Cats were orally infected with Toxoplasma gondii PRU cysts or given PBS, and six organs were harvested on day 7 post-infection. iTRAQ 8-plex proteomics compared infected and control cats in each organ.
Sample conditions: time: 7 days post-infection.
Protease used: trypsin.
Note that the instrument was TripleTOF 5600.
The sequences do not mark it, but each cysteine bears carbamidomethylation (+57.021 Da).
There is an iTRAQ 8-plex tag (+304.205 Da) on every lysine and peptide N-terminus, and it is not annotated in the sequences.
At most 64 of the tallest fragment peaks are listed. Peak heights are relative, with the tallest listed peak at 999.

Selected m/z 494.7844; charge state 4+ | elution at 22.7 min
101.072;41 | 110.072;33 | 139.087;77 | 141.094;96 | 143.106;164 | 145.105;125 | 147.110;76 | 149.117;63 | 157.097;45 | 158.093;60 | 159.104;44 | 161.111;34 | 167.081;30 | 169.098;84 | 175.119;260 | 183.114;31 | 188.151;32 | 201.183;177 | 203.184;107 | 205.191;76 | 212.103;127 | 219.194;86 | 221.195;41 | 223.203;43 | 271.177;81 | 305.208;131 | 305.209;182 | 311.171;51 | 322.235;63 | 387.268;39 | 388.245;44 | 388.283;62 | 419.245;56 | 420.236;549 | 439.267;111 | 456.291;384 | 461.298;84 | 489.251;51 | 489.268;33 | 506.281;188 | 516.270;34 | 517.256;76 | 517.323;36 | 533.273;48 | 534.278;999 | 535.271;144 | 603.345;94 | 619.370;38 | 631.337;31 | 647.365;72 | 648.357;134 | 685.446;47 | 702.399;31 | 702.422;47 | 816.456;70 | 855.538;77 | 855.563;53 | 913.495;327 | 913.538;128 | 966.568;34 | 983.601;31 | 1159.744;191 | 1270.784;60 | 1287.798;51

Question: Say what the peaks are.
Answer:
  175.119 y1 +R
  387.268 y3 +VL
  603.345 y5 +SE
  702.422 y6 +V
  816.456 y7 +N
  913.495 y8 +P
  420.236 b1 +D
  534.278 b2 +N
  631.337 b3 +P
  158.093 y1-NH3
  271.177 y2-NH3
  516.270 b2-H2O
  517.256 b2-NH3
  506.281 a2
  212.103 int(NP)
  311.171 int(PNV)
  305.209 intact tag

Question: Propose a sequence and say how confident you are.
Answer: DNPKPNVSEVLR [highly likely]

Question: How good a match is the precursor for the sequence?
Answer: The calculated value is m/z 494.7901, and the resulting error is -11.5 ppm.